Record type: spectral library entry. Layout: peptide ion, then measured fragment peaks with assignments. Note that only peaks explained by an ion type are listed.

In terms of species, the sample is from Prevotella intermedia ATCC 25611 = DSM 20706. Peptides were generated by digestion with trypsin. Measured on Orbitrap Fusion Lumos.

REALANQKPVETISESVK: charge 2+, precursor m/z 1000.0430
pico 991.535 intens. 100 [y9], pico 991.038 intens. 62 [prec-H2O 2+], pico 911.506 intens. 53 [b8]
pico 1450.803 intens. 44 [b13], pico 333.214 intens. 44 [y3], pico 1666.882 intens. 30 [b15]
pico 246.181 intens. 28 [y2], pico 1236.656 intens. 28 [b11], pico 462.255 intens. 27 [y4]
pico 669.366 intens. 26 [b12 2+], pico 147.112 intens. 22 [y1], pico 197.130 intens. 19 [internal-PV]
Conf.: almost certain

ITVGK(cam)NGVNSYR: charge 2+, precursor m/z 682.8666
pico 809.389 intens. 100 [y7], pico 1051.527 intens. 98 [y9], pico 575.802 intens. 88 [y10 2+]
pico 626.325 intens. 82 [y11 2+], pico 526.268 intens. 54 [y9 2+], pico 1150.593 intens. 54 [y10]
pico 695.347 intens. 51 [y6], pico 197.128 intens. 40 [b2-H2O], pico 215.139 intens. 37 [b2]
pico 175.119 intens. 29 [y1], pico 187.144 intens. 29 [a2], pico 497.757 intens. 22 [y8 2+]
pico 994.500 intens. 18 [y8], pico 296.197 intens. 14 [b3-H2O], pico 539.257 intens. 11 [y4]
pico 674.366 intens. 11 [prec-H2O 2+ isotope], pico 201.123 intens. 11 [internal-TV], pico 425.215 intens. 11 [y3]
pico 173.128 intens. 10 [internal-TV-CO], pico 1251.641 intens. 10 [y11], pico 673.860 intens. 9 [prec-H2O 2+]
pico 792.362 intens. 8 [y7-NH3], pico 617.321 intens. 8 [y11-H2O 2+], pico 638.325 intens. 7 [y5]
pico 136.075 intens. 7 [imm(Y)]
Conf.: highly likely

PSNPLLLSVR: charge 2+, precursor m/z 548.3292
pico 797.530 intens. 100 [y7], pico 998.606 intens. 45 [y9], pico 911.574 intens. 33 [y8]
pico 281.126 intens. 24 [b3-H2O], pico 587.392 intens. 22 [y5], pico 185.093 intens. 20 [b2]
pico 299.137 intens. 19 [b3], pico 86.097 intens. 16 [imm(L/I)], pico 474.307 intens. 14 [y4]
pico 157.098 intens. 14 [a2], pico 700.477 intens. 11 [y6], pico 175.120 intens. 10 [y1]
pico 167.083 intens. 10 [b2-H2O], pico 399.269 intens. 9 [y7 2+], pico 361.222 intens. 8 [y3]
pico 87.056 intens. 8 [imm(N)], pico 211.145 intens. 6 [internal-PL], pico 980.590 intens. 4 [y9-H2O]
pico 183.150 intens. 4 [internal-PL-CO], pico 201.124 intens. 3 [internal-LS], pico 396.192 intens. 3 [b4]
pico 509.272 intens. 3 [b5], pico 112.087 intens. 2 [imm(R-NH3)], pico 492.249 intens. 2 [b5-NH3]
Conf.: almost certain